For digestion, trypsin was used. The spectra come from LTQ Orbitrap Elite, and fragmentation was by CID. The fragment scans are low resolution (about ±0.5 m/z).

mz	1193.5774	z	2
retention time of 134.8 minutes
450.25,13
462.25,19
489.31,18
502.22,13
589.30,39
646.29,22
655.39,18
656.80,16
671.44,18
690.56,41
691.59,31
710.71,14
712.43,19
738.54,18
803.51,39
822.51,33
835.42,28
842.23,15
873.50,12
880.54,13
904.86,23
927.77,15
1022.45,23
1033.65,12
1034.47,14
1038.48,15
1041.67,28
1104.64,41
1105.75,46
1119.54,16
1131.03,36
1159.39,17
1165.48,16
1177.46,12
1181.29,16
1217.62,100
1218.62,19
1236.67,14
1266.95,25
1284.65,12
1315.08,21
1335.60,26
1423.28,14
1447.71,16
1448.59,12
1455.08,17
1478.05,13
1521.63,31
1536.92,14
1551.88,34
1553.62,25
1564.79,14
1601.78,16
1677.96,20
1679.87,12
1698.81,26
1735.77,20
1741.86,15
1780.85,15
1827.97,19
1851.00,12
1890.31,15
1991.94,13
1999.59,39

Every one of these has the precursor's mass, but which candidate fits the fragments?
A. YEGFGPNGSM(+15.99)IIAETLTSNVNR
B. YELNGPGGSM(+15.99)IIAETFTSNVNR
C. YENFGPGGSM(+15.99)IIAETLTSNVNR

Answer A: YEGFGPNGSM(+15.99)IIAETLTSNVNR. Matched b and y ion counts: 13 for A, 5 for B and 11 for C.

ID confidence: very high
Matched peaks: 502.22 -> y4, 589.30 -> y5, 690.56 -> y6, 803.51 -> y7, 822.51 -> b8, 1033.65 -> y9, 1038.48 -> b10-H2O, 1104.64 -> y10, 1217.62 -> y11, 1218.62 -> y11 iso1, 1335.60 -> b13-H2O, 1478.05 -> y13, 1564.79 -> y14, 1679.87 -> b16-NH3, 1735.77 -> y16, 1780.85 -> b17-NH3